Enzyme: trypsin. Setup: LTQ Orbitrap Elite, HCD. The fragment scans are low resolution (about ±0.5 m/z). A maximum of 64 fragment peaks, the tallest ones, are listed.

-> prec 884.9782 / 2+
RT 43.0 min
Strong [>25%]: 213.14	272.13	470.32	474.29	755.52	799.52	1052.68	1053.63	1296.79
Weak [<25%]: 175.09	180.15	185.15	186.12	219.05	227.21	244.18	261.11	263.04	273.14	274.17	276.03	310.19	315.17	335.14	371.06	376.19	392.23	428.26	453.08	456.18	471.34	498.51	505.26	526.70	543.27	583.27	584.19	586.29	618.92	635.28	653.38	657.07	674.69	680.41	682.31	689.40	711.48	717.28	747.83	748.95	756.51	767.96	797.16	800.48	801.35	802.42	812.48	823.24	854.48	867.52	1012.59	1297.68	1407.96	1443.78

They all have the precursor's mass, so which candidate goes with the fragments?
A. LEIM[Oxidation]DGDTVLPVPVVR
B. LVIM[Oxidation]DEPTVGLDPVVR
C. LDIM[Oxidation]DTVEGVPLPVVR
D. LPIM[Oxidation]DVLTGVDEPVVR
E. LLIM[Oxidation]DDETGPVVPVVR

Answer: B

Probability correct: 99%
Fragment matches: y_10+ 1052.68 | y_4+ 470.32 | y_7+ 755.52 | y_10+ M+1 1053.63 | b_2+ 213.14 | y_12+ 1296.79 | a_2+ 185.15 | y_8+ 854.48 | y_1+ 175.09 | y_12+ M+1 1297.68 | y_13+ 1443.78 | y_6-H2O+ 680.41 | y_4+ M+1 471.34 | a_6+ 689.40 | b_6+ 717.28 | y_2+ 274.17 | y_7+ M+1 756.51